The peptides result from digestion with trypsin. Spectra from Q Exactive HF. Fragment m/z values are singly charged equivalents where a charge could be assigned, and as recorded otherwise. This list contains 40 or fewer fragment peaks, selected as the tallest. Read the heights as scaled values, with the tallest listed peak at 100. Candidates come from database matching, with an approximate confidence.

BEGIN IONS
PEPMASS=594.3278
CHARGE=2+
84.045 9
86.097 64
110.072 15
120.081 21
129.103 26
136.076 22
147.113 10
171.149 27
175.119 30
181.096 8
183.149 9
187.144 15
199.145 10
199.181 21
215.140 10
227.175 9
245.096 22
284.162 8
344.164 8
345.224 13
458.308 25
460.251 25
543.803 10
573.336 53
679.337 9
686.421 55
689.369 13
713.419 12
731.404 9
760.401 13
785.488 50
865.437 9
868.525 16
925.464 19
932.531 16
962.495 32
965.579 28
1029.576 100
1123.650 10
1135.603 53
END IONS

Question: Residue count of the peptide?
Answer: Number of residues: 11.

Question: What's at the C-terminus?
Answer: Arginine, symbol R.

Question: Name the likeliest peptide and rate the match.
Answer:
- TGPM[Oxidation]VLDALVR (prob. 99%)

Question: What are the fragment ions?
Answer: 86.097 immonium L/I, 175.119 y(1)+, 245.096 int. PM[Oxidation], 344.164 int. PM[Oxidation]V, 458.308 y(4)+, 543.803 y(10)++, 573.336 y(5)+, 686.421 y(6)+, 785.488 y(7)+, 868.525 y(8)-CH4SO+, 932.531 y(8)+, 965.579 y(9)-CH4SO+, 1029.576 y(9)+

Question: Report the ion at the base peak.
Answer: m/z 1029.576 is y(9)+: the last 9 residues (PMVLDALVR), charge 1+.

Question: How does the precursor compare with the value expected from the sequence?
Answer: The theoretical value, m/z 594.3263, yields a relative error of +2.6 ppm.